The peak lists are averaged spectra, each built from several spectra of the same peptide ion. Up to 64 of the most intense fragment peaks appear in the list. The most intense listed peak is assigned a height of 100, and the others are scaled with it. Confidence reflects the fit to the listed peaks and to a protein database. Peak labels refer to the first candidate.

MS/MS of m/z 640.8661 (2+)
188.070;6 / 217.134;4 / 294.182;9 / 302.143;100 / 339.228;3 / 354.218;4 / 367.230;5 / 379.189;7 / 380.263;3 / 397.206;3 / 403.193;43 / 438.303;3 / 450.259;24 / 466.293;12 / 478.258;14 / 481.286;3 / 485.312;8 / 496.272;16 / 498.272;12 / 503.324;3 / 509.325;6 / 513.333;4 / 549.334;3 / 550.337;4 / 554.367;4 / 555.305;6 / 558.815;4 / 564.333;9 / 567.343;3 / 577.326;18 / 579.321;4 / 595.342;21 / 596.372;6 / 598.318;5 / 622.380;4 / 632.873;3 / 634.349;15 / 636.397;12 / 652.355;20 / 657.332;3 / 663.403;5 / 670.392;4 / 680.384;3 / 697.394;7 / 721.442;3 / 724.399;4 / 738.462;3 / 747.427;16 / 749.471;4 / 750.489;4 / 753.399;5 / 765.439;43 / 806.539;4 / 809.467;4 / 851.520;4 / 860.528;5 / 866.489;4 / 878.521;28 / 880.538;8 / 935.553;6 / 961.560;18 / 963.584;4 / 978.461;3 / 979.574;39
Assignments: 302.143 = y2, 403.193 = y3, 397.206 = b4, 496.272 = b5, 595.342 = b6, 652.355 = b7, 765.439 = b8, 878.521 = b9, 979.574 = b10, 498.272 = y4-H2O, 866.489 = y8-H2O, 379.189 = b4-H2O, 478.258 = b5-H2O, 577.326 = b6-H2O, 634.349 = b7-H2O, 747.427 = b8-H2O, 860.528 = b9-H2O, 961.560 = b10-H2O, 567.343 = a6, 367.230 = PIGV internal, 466.293 = PIGVV internal
Interpretation: EPIGVVGLITPW
Conf.: 99%
Molecular formula: C62H97N13O16
Monoisotopic mass: 1279.7176 Da
Share of listed intensity explained: 66%
Bond coverage: 7 of 11

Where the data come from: Source organism: Zea mays. Method used for fragmentation: CID.